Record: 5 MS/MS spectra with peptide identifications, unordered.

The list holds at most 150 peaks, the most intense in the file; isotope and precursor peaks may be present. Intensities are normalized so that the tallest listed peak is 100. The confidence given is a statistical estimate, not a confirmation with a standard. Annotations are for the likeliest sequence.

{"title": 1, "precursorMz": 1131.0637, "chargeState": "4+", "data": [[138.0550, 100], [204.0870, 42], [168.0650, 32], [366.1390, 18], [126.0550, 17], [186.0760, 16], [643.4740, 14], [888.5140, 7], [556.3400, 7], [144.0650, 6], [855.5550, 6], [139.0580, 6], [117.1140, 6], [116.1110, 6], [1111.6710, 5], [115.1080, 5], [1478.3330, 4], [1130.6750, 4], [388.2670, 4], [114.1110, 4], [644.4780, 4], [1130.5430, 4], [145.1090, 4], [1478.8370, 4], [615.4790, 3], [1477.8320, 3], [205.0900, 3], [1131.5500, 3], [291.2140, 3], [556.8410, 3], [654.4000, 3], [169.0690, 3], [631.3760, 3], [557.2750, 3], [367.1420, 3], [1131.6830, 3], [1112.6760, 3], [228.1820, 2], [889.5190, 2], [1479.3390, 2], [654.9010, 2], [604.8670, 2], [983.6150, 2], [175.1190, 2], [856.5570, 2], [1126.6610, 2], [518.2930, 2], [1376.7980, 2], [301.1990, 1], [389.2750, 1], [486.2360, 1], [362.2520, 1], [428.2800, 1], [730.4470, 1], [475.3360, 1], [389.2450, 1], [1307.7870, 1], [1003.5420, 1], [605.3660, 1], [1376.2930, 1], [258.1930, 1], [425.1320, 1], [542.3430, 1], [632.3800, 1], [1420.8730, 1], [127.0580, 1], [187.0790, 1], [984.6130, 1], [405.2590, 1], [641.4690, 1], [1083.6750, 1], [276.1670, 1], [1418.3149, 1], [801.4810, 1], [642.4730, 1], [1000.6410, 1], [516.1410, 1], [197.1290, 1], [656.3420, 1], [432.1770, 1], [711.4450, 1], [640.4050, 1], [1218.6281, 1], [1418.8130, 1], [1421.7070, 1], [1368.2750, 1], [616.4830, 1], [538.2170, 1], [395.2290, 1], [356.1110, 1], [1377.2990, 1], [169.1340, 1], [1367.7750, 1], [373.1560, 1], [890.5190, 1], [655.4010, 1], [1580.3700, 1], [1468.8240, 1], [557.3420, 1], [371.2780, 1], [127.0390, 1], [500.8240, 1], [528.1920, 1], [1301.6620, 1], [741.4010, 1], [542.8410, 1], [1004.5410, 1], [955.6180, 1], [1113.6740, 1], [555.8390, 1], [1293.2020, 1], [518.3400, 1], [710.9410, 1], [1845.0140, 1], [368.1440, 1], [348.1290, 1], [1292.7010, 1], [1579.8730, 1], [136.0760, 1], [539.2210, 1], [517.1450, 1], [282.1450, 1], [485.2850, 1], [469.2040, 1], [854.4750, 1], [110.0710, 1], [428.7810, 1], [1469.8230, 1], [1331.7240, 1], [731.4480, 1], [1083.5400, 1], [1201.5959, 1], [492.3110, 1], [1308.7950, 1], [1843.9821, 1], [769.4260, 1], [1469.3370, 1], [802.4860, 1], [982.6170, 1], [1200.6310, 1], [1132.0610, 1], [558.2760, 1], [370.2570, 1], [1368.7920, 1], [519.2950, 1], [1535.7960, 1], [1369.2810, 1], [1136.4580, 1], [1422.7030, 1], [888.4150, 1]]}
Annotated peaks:
- y1 +R, 175.1190
- y4 +EIT, 518.2930
- y5 +L, 631.3760
- y6 +V, 730.4470
- y8 +SA, 888.5140
- y9 +D, 1003.5420
- b1 +(itraq4)-L, 258.1930
- b3 +LK(itraq4), 643.4740
- b5 +PD, 855.5550
- b5²⁺, 428.2800
- b6 +Q, 983.6150
- b7 +Q, 1111.6710
- b7²⁺, 556.3400
- b8²⁺ +P, 604.8670
- b9 +V, 1307.7870
- b9²⁺, 654.4000
- b10 +I, 1420.8730
- b4-NH3²⁺, 362.2520
- a3, 615.4790
- a6, 955.6180
- a7, 1083.6750
- HexNAc fragment oxonium, 138.0550
- HexNAc fragment oxonium, 144.0650
- HexNAc-2H2O oxonium, 168.0650
- HexNAc-H2O oxonium, 186.0760
- HexNAc oxonium, 204.0870
- HexHexNAc oxonium, 366.1390
- Y0²⁺, 1376.2930
- Y1²⁺, 1477.8320
- internal PV-CO, 169.1340
- internal PV, 197.1290
- internal K(itraq4)P, 370.2570
- internal PDQQ, 469.2040
- internal K(itraq4)PD, 485.2850
- intact tag, 145.1090
- reporter ion, 114.1110
- reporter ion, 115.1080
- reporter ion, 116.1110
- reporter ion, 117.1140
- HexNAc fragment oxonium 13C, 139.0580
- HexNAc-2H2O oxonium 13C, 169.0690
- HexNAc-H2O oxonium 13C, 187.0790
- HexNAc oxonium 13C, 205.0900
- HexHexNAc oxonium 13C, 367.1420
- HexHexNAc oxonium 13C2, 368.1440
- b5²⁺ 13C, 428.7810
- y4 13C, 519.2950
- b7²⁺ 13C, 556.8410
- b7²⁺ 13C2, 557.3420
- b8²⁺ 13C, 605.3660
- a3 13C, 616.4830
- y5 13C, 632.3800
- b3 13C, 644.4780
- b9²⁺ 13C, 654.9010
- b9²⁺ 13C2, 655.4010
- y6 13C, 731.4480
- b5 13C, 856.5570
- y8 13C, 889.5190
- y8 13C2, 890.5190
- b6 13C, 984.6130
- y9 13C, 1004.5410
- b7 13C, 1112.6760
- b7 13C2, 1113.6740
- b9 13C, 1308.7950
- Y0²⁺ 13C, 1376.7980
- Y0²⁺ 13C2, 1377.2990
- Y1²⁺ 13C, 1478.3330
- Y1²⁺ 13C2, 1478.8370
- Y1²⁺ 13C3, 1479.3390
Putative IDs:
1. (itraq4)-LLK(itraq4)PDQQPVILTNDSAVLEITR carrying about 1769 Da of N-glycan of unsettled composition, taking the precursor as the M+1 isotope peak (90%)
Measured neutral mass: 4520.226 Da

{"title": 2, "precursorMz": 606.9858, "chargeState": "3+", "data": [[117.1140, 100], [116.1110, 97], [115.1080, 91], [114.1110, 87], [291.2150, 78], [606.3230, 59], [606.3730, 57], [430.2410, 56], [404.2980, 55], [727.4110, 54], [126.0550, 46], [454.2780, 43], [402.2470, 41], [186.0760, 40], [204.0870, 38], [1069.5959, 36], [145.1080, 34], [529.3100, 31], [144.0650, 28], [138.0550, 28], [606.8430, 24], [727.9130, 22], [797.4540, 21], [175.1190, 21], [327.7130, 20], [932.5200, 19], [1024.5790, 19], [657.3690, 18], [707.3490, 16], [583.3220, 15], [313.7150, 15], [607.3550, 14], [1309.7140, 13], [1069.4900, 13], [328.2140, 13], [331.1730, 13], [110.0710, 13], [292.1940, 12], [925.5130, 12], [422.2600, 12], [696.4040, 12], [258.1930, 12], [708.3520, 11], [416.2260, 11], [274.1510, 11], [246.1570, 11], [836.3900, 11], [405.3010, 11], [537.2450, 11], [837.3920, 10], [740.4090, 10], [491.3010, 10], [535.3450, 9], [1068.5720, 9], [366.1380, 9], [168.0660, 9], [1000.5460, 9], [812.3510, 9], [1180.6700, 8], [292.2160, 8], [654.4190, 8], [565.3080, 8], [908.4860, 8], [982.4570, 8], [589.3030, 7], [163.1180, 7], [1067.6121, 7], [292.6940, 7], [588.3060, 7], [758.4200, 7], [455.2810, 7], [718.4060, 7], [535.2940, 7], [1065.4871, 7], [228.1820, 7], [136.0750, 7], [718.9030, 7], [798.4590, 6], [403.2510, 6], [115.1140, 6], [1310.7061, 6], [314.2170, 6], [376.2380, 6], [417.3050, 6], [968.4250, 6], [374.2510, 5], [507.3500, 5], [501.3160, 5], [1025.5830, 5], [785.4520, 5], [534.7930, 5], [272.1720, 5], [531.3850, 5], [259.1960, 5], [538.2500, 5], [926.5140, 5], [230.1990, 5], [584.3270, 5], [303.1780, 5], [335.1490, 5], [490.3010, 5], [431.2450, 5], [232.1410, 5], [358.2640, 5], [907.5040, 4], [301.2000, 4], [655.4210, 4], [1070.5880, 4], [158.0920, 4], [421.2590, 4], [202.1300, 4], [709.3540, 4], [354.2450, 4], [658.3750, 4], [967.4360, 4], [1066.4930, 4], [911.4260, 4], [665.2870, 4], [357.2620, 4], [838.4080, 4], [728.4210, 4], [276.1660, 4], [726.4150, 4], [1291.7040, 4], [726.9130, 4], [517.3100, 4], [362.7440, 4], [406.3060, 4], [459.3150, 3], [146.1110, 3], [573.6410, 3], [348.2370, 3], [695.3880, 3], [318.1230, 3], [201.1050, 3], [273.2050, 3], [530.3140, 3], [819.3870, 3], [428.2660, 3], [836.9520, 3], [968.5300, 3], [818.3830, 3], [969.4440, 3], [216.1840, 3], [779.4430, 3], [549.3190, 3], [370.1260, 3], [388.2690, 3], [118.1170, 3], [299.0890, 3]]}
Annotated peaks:
- y1 +K(itraq4), 291.2150
- y2 +Y, 454.2780
- y3 +E, 583.3220
- y4 +L, 696.4040
- y5 +T, 797.4540
- y6 +Q, 925.5130
- y7 +V, 1024.5790
- y9 +GV, 1180.6700
- b1 +(itraq4)-E, 274.1510
- b2 +G, 331.1730
- b3 +V, 430.2410
- b4 +V, 529.3100
- b5 +Q, 657.3690
- b6 +T, 758.4200
- b8 +LE, 1000.5460
- y1-H2O, 273.2050
- y3-H2O, 565.3080
- y6-H2O, 907.5040
- y6-NH3, 908.4860
- b6-H2O, 740.4090
- a1, 246.1570
- a2, 303.1780
- a3, 402.2470
- a4, 501.3160
- HexNAc fragment oxonium, 138.0550
- HexNAc fragment oxonium, 144.0650
- HexNAc-2H2O oxonium, 168.0660
- HexNAc-H2O oxonium, 186.0760
- HexNAc oxonium, 204.0870
- HexHexNAc oxonium, 366.1380
- Y0²⁺, 727.4110
- imm. Y, 136.0750
- intact tag, 145.1080
- reporter ion, 114.1110
- reporter ion, 115.1080
- reporter ion, 115.1140
- reporter ion, 116.1110
- reporter ion, 117.1140
- reporter ion 13C, 118.1170
- intact tag 13C, 146.1110
- y1 13C, 292.2160
- a3 13C, 403.2510
- b3 13C, 431.2450
- y2 13C, 455.2810
- b4 13C, 530.3140
- y3 13C, 584.3270
- b5 13C, 658.3750
- Y0²⁺ 13C, 727.9130
- Y0²⁺ 13C2, 728.4210
- y5 13C, 798.4590
- y6 13C, 926.5140
- y7 13C, 1025.5830
Putative IDs:
1. (itraq4)-EGVVQT(O-HexNAc1Hex1)LEYK(itraq4) (90%)
Mods: an iTRAQ 4-plex tag on the N-terminus, O-linked sugar of composition HexNAc1Hex1 on T6 and an iTRAQ 4-plex tag on K10 | Elemental formula: C74[13C]6H131N15[15N]2O30 | Cleavages seen: 9 of 9 | From protein: Leucine rich repeat containing 37 (Lrrc37, A2A9H6) | Measured neutral mass: 1817.936 Da

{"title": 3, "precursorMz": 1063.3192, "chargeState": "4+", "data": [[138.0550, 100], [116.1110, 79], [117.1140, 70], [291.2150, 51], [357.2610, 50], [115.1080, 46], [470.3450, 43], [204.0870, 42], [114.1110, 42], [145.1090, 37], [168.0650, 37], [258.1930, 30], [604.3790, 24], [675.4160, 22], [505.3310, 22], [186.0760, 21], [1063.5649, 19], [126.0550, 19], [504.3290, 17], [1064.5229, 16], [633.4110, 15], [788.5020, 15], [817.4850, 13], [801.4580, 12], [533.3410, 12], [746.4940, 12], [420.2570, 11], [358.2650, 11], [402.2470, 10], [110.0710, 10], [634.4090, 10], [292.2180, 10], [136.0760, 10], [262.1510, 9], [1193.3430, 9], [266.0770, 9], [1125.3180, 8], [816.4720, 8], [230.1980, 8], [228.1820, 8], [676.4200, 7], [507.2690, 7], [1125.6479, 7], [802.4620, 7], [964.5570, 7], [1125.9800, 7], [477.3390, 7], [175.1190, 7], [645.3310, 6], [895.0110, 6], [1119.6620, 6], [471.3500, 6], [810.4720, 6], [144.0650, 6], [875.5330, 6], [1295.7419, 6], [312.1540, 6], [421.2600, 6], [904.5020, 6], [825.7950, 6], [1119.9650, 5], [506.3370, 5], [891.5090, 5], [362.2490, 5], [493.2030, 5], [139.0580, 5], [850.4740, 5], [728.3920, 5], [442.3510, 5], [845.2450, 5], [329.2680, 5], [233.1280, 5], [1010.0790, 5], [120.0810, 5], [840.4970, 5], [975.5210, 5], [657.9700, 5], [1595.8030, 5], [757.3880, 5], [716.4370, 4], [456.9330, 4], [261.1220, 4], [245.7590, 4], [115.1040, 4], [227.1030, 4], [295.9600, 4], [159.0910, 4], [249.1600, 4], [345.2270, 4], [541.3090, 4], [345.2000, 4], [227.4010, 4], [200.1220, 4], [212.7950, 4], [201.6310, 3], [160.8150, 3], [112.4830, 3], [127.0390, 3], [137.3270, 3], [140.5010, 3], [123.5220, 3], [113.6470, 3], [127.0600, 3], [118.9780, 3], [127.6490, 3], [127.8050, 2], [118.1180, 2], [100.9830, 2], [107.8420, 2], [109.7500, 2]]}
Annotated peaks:
- y1 +K(itraq4), 291.2150
- y2 +E, 420.2570
- y3 +L, 533.3410
- y4 +A, 604.3790
- y5 +A, 675.4160
- y6 +L, 788.5020
- y10²⁺, 716.4370
- y12²⁺ +ST, 810.4720
- b1 +(itraq4)-L, 258.1930
- b2 +V, 357.2610
- b3 +L, 470.3450
- b4 +Y, 633.4110
- b5 +L, 746.4940
- b6 +E, 875.5330
- y2-H2O, 402.2470
- a1, 230.1980
- a2, 329.2680
- a3, 442.3510
- HexNAc fragment oxonium, 138.0550
- HexNAc fragment oxonium, 144.0650
- HexNAc-2H2O oxonium, 168.0650
- HexNAc-H2O oxonium, 186.0760
- HexNAc oxonium, 204.0870
- Y1⁴⁺, 895.0110
- Y0³⁺, 1125.3180
- imm. H, 110.0710
- imm. Y, 136.0760
- intact tag, 145.1090
- reporter ion, 114.1110
- reporter ion, 115.1040
- reporter ion, 115.1080
- reporter ion, 116.1110
- reporter ion, 117.1140
- reporter ion 13C, 118.1180
- HexNAc fragment oxonium 13C, 139.0580
- y1 13C, 292.2180
- b2 13C, 358.2650
- y2 13C, 421.2600
- b3 13C, 471.3500
- b4 13C, 634.4090
- y5 13C, 676.4200
- Y0³⁺ 13C, 1125.6479
- Y0³⁺ 13C2, 1125.9800
Putative IDs:
1. (itraq4)-LVLYLEHNLEK(itraq4)NSTK(itraq4)EEILAALEK(itraq4), glycosylated (about 876 Da of glycan, composition uncertain) (90%)
Measured neutral mass: 4249.248 Da

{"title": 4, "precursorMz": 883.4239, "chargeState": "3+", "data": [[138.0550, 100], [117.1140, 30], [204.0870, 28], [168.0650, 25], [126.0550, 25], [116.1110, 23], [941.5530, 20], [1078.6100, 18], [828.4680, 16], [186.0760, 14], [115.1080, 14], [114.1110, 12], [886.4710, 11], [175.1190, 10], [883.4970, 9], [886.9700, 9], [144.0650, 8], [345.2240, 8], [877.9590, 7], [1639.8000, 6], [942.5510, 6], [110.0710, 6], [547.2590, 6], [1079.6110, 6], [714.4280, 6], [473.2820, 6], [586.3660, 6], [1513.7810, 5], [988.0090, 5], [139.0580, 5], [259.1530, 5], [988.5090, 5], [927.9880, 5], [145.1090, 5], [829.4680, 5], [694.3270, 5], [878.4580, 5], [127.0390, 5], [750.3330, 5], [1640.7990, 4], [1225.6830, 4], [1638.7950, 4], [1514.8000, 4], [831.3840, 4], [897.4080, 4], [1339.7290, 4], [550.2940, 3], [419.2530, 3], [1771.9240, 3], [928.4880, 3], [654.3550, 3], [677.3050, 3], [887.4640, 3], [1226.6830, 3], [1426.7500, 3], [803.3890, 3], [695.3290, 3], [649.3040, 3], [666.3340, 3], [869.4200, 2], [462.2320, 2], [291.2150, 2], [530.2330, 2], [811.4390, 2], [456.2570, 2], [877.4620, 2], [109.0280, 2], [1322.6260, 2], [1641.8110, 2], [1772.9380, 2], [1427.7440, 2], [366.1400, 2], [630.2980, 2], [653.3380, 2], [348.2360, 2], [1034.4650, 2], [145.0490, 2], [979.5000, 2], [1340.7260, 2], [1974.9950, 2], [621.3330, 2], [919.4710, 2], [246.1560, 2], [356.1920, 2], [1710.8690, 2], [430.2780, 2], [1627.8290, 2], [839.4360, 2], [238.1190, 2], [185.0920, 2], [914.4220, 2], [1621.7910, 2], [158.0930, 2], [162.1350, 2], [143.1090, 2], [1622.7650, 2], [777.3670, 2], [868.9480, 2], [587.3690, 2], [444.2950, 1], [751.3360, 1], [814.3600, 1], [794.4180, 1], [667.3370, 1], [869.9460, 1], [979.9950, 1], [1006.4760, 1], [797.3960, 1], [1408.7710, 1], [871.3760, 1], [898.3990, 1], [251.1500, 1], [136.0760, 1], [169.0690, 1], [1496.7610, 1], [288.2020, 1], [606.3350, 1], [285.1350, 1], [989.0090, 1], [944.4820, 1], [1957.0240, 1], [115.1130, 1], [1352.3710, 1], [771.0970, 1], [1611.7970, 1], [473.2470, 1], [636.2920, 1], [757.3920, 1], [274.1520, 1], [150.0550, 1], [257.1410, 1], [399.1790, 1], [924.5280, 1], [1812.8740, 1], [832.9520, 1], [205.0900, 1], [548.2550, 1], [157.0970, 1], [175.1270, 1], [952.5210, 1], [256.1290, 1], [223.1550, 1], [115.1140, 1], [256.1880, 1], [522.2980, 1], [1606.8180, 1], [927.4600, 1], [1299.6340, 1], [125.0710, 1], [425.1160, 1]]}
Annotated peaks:
- y1 +R, 175.1190
- y2 +L, 288.2020
- y3 +G, 345.2240
- y4 +Q, 473.2820
- y5 +L, 586.3660
- y6 +Q, 714.4280
- y7 +N, 828.4680
- y8 +L, 941.5530
- y9 +H, 1078.6100
- y10 +F, 1225.6830
- y11 +N, 1339.7290
- y12 +S, 1426.7500
- y13 +S, 1513.7810
- y13²⁺, 757.3920
- b1 +(itraq4)-N, 259.1530
- b4 +SSN, 547.2590
- b5 +F, 694.3270
- b6 +H, 831.3840
- b7 +L, 944.4820
- y1-NH3, 158.0930
- y4-NH3, 456.2570
- y7-NH3, 811.4390
- y13-NH3, 1496.7610
- b4-NH3, 530.2330
- b5-NH3, 677.3050
- b6-NH3, 814.3600
- a5, 666.3340
- a6, 803.3890
- HexNAc fragment oxonium, 138.0550
- HexNAc fragment oxonium, 144.0650
- HexNAc-2H2O oxonium, 168.0650
- HexNAc-H2O oxonium, 186.0760
- HexNAc oxonium, 204.0870
- HexHexNAc oxonium, 366.1400
- Y0²⁺, 886.4710
- Y1²⁺, 988.0090
- Y0, 1771.9240
- Y1, 1974.9950
- internal HL-CO, 223.1550
- internal HL, 251.1500
- internal FH-CO, 257.1410
- internal FH, 285.1350
- internal LNQ, 356.1920
- internal NFH, 399.1790
- imm. H, 110.0710
- intact tag, 145.1090
- reporter ion, 114.1110
- reporter ion, 115.1080
- reporter ion, 115.1130
- reporter ion, 115.1140
- reporter ion, 116.1110
- reporter ion, 117.1140
- HexNAc fragment oxonium 13C, 139.0580
- HexNAc-2H2O oxonium 13C, 169.0690
- HexNAc oxonium 13C, 205.0900
- y5 13C, 587.3690
- a5 13C, 667.3370
- b5 13C, 695.3290
- y7 13C, 829.4680
- Y0²⁺ 13C, 886.9700
- Y0²⁺ 13C2, 887.4640
- y8 13C, 942.5510
- Y1²⁺ 13C, 988.5090
- Y1²⁺ 13C2, 989.0090
- y9 13C, 1079.6110
- y10 13C, 1226.6830
- y11 13C, 1340.7260
- y12 13C, 1427.7440
- Y0 13C, 1772.9380
Putative IDs:
1. (itraq4)-NSSNFHLNQLQGLR, glycosylated (about 876 Da of glycan, composition uncertain) (90%)
Measured neutral mass: 2647.250 Da

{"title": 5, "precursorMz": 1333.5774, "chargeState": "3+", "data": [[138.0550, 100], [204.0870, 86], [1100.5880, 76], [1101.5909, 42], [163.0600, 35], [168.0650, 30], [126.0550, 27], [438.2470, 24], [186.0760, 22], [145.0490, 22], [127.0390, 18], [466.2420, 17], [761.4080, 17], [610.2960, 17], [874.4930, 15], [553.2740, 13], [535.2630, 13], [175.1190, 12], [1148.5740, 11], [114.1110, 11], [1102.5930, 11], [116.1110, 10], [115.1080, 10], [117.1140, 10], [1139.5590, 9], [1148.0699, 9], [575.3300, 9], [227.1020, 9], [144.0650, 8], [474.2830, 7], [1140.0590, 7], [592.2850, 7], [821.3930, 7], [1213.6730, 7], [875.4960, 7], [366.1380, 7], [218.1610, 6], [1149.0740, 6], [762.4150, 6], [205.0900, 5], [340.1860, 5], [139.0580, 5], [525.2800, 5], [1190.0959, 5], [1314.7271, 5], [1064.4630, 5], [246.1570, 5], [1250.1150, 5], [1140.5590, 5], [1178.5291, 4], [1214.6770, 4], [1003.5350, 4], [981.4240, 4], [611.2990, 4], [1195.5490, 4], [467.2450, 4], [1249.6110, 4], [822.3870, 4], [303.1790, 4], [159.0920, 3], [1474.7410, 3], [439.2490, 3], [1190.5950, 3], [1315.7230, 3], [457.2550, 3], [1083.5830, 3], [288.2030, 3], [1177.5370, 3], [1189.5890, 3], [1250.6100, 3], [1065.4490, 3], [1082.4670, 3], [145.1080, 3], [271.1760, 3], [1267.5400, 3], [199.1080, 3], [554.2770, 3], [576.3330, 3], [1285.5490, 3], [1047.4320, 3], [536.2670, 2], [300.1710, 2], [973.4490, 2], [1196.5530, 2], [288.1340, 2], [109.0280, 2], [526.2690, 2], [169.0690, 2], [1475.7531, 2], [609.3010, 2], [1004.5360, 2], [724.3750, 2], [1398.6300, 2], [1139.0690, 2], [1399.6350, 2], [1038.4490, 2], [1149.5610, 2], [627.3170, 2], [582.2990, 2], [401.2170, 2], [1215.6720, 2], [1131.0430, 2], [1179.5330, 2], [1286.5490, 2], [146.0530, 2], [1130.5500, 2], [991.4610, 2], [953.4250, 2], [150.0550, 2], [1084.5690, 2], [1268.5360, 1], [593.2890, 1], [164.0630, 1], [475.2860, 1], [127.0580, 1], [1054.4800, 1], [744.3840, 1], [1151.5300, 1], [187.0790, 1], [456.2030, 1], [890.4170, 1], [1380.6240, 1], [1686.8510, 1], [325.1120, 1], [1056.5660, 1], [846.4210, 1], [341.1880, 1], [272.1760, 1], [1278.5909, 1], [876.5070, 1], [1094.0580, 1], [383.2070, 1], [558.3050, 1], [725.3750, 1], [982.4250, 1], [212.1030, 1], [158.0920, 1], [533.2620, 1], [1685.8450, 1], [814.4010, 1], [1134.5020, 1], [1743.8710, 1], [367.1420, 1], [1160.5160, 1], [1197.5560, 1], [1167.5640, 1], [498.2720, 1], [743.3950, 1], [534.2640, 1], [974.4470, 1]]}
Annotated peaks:
- y1 +R, 175.1190
- y2 +L, 288.2030
- y3 +W, 474.2830
- y4 +T, 575.3300
- y5 +W, 761.4080
- y6 +I, 874.4930
- y7 +E, 1003.5350
- y8 +P, 1100.5880
- y9 +I, 1213.6730
- y10 +T, 1314.7271
- y11 +C(cam), 1474.7410
- y13 +PN, 1685.8450
- b1 +(itraq4)-T, 246.1570
- b2 +G, 303.1790
- b3 +Y, 466.2420
- b4 +S, 553.2740
- b5 +G, 610.2960
- b7 +PN, 821.3930
- b8 +C(cam), 981.4240
- b9 +T, 1082.4670
- b10 +I, 1195.5490
- y1-NH3, 158.0920
- y2-NH3, 271.1760
- y3-NH3, 457.2550
- y4-NH3, 558.3050
- y5-H2O, 743.3950
- y5-NH3, 744.3840
- b4-H2O, 535.2630
- b5-H2O, 592.2850
- b9-H2O, 1064.4630
- b9-NH3, 1065.4490
- b10-H2O, 1177.5370
- b10-NH3, 1178.5291
- a1, 218.1610
- a3, 438.2470
- a4, 525.2800
- a5, 582.2990
- a8, 953.4250
- a9, 1054.4800
- a10, 1167.5640
- HexNAc fragment oxonium, 138.0550
- HexNAc fragment oxonium, 144.0650
- HexNAc-2H2O oxonium, 168.0650
- HexNAc-H2O oxonium, 186.0760
- HexNAc oxonium, 204.0870
- HexHexNAc oxonium, 366.1380
- Y0²⁺, 1148.0699
- Y1²⁺, 1249.6110
- internal PE-CO, 199.1080
- internal PN, 212.1030
- internal PE, 227.1020
- internal IW-CO, 272.1760
- internal WT, 288.1340
- internal IW, 300.1710
- internal IPE, 340.1860
- internal IWT-H2O, 383.2070
- internal IWT, 401.2170
- internal PEIW, 526.2690
- internal PEIWT, 627.3170
- imm. W, 159.0920
- intact tag, 145.1080
- reporter ion, 114.1110
- reporter ion, 115.1080
- reporter ion, 116.1110
- reporter ion, 117.1140
- HexNAc fragment oxonium 13C, 139.0580
- HexNAc-2H2O oxonium 13C, 169.0690
- HexNAc-H2O oxonium 13C, 187.0790
- HexNAc oxonium 13C, 205.0900
- internal IPE 13C, 341.1880
- HexHexNAc oxonium 13C, 367.1420
- a3 13C, 439.2490
- b3 13C, 467.2450
- y3 13C, 475.2860
- b4-H2O 13C, 536.2670
- b4 13C, 554.2770
- y4 13C, 576.3330
- b5-H2O 13C, 593.2890
- b5 13C, 611.2990
- y5 13C, 762.4150
- y6 13C, 875.4960
- y6 13C2, 876.5070
- b8 13C, 982.4250
- y7 13C, 1004.5360
- y8 13C, 1101.5909
- y8 13C2, 1102.5930
- Y0²⁺ 13C, 1148.5740
- Y0²⁺ 13C2, 1149.0740
- b10-NH3 13C, 1179.5330
- b10 13C, 1196.5530
- b10 13C2, 1197.5560
- y9 13C, 1214.6770
- y9 13C2, 1215.6720
- Y1²⁺ 13C, 1250.1150
- Y1²⁺ 13C2, 1250.6100
- y10 13C, 1315.7230
- y11 13C, 1475.7531
- y13 13C, 1686.8510
Putative IDs:
1. (itraq4)-TGYSGPN(HexNAc2Hex8)C(cam)TIPEIWTWLR isolated at M+1 (90%)
Mods: an iTRAQ 4-plex tag on the N-terminus, an N-glycan of composition HexNAc2Hex8 on N7 and carbamidomethylation on C8 | Elemental formula: C166[13C]3H261N28[15N]O79S | Cleavages seen: 16 of 17 | From protein: Prostaglandin G/H synthase 1 (Ptgs1, P22437) | Measured neutral mass: 3997.710 Da (M+1 peak)

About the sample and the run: The sample under study is from Mus musculus. Sample details: material: sperm; itraq mix: Cmtm4 knockout and wild type. Proteins were proteolysed with trypsin. The instrument in this experiment was Q Exactive.